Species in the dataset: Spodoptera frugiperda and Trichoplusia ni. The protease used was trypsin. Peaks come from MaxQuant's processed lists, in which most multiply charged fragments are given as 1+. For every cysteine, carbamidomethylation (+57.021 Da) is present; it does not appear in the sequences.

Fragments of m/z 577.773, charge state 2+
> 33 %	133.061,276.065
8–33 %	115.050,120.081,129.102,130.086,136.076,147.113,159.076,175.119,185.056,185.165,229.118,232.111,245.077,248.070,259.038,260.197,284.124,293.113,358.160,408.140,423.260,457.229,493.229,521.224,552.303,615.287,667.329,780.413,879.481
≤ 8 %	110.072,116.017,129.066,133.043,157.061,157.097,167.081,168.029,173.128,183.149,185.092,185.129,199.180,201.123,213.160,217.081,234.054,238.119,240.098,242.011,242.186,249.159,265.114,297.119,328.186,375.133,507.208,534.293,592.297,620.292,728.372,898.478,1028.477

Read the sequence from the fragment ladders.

The neutral mass is 1153.531 Da for the 2+ precursor at m/z 577.773.

y series, reading in from the C-terminus, initial value water plus a proton (19.018):
y1 147.113: +128.095 = K
y2 260.197: +113.084 = L/I
y3 423.260: +163.063 = Y
y4 552.303: +129.043 = E
y5 667.329: +115.026 = D
y6 780.413: +113.084 = L/I
y7 879.481: +99.068 = V
Intact peptide (MH+) less the final y ion: 275.06 = a gap that may be C(+57.02) + D (this step gives no order)

b series (read from the N-terminus; start 1.007, a proton):
b2 276.065: +275.058 = a gap that may be C(+57.02) + D (this step gives no order)
b3 375.133: +99.068 = V

From these steps alone: {275.058}VLDEYLK. Leu and Ile weigh the same, so both are written L.

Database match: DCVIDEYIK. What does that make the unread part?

275.058 Da is DC[Carbamidomethyl], whose residues add up to 275.058.
Calculated mass 1153.533 Da; observed 1153.531 Da.

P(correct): 99%
Fragment matches:
| m/z | ion |
|---|---|
| 129.102 | y1-H2O+ |
| 130.086 | y1-NH3+ |
| 133.043 | imm. C(cam) |
| 136.076 | imm. Y |
| 147.113 | y1+ |
| 242.186 | y2-H2O+ |
| 248.070 | a2+ |
| 260.197 | y2+ |
| 276.065 | b2+ |
| 328.186 | VID internal |
| 358.160 | IDE internal |
| 375.133 | b3+ |
| 408.140 | DEY internal |
| 423.260 | y3+ |
| 457.229 | VIDE internal |
| 521.224 | IDEY internal |
| 534.293 | y4-H2O+ |
| 552.303 | y4+ |
| 667.329 | y5+ |
| 780.413 | y6+ |
| 879.481 | y7+ |